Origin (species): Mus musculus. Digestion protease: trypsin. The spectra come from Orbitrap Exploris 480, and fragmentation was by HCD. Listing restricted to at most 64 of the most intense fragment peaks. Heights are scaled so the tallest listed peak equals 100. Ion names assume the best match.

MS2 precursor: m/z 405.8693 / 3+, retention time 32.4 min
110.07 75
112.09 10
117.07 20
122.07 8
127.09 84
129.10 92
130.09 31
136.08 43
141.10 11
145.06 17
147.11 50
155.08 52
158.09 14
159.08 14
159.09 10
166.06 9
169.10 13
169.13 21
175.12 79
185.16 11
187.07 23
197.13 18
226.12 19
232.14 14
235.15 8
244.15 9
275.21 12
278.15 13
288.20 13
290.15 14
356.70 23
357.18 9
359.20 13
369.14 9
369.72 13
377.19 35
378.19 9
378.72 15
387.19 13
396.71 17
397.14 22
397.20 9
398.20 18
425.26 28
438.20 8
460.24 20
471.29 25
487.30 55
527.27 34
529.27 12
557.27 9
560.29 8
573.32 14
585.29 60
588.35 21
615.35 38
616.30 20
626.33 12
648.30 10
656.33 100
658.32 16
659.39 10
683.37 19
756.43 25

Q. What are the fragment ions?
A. y1-H2O (129.10) | y4 (487.30) | y1 (147.11) | y10-H2O²⁺ (527.27) | y1-NH3 (130.09) | y7 (756.43) | y5 (588.35) | a2 (117.07) | b2 (145.06) | y7²⁺ (378.72) | y7-H2O²⁺ (369.72) | y6 (659.39) | immonium R-NH3 (112.09) | y4²⁺ (244.15) | y4-H2O²⁺ (235.15)

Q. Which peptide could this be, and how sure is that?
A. GSGEEPATPSRK - confident, 99%